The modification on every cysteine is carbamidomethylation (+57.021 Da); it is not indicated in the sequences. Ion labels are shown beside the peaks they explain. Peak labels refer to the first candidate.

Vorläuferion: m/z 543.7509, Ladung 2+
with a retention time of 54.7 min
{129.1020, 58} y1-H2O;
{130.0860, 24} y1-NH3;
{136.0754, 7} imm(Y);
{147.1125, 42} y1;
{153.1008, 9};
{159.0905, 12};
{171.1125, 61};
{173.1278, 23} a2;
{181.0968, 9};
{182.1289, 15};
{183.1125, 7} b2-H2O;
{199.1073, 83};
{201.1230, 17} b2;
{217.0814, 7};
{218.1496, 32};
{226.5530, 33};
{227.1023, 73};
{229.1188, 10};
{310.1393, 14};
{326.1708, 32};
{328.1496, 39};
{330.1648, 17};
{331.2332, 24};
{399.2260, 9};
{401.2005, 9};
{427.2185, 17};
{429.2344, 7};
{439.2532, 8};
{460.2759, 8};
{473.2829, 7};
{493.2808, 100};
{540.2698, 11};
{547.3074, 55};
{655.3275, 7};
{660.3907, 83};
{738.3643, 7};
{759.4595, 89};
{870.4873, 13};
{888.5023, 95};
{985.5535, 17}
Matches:
#1 SLCMDIGYK, fairly high, 90%
Modifications: only the fixed ones
Elemental formula: C46H75N11O15S2
Matched intensity: 15%
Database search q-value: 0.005
From protein: tRNA pseudouridine synthase B (truB, H9UCV1)
Organism: Fervidobacterium pennivorans
Measured neutral mass: 1085.487 Da
Stretches of unproven order: S1-L2, C3-Y8

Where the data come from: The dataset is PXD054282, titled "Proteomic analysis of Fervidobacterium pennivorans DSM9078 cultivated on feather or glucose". The sample was prepared from Fervidobacterium pennivorans DSM 9078. Experimental condition: strain: DSM 9078; genome: CP003260. enzyme=trypsin. Instrument used: Orbitrap Exploris 480.